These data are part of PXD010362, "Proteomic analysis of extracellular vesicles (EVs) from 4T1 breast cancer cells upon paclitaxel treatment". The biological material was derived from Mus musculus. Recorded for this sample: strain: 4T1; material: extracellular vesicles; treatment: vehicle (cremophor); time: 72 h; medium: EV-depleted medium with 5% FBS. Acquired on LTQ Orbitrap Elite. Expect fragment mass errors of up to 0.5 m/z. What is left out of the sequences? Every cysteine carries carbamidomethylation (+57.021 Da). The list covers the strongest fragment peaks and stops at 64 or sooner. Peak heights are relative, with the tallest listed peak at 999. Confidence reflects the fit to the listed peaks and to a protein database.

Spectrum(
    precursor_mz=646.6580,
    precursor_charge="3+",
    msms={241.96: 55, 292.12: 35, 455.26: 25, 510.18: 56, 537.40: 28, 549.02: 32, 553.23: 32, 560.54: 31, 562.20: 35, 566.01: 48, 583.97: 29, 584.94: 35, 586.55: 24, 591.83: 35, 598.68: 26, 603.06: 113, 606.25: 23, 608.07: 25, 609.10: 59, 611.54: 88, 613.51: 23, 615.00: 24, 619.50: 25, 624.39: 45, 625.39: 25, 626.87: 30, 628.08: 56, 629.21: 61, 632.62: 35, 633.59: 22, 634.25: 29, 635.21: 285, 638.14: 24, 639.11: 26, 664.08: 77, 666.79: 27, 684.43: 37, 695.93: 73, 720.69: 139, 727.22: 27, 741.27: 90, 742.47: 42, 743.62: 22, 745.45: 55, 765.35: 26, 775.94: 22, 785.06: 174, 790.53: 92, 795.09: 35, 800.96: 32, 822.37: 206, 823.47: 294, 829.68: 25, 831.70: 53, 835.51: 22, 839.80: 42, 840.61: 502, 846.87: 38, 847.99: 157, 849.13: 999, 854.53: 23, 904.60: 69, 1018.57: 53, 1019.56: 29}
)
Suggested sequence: QIQQY[Phospho]M[Oxidation]KVISSFKNK [65%]; or QIQQYM[Oxidation]KVIS[Phospho]SFKNK [20%]; or QIQQYM[Oxidation]KVISS[Phospho]FKNK [10%]
Positional isomers that this scan does not fully resolve.
Peak annotations (first sequence): 720.69 [y11 2+] | 741.27 [b5] | 742.47 [b5 13C] | 785.06 [y12 2+] | 823.47 [y7] | 849.13 [y13 2+]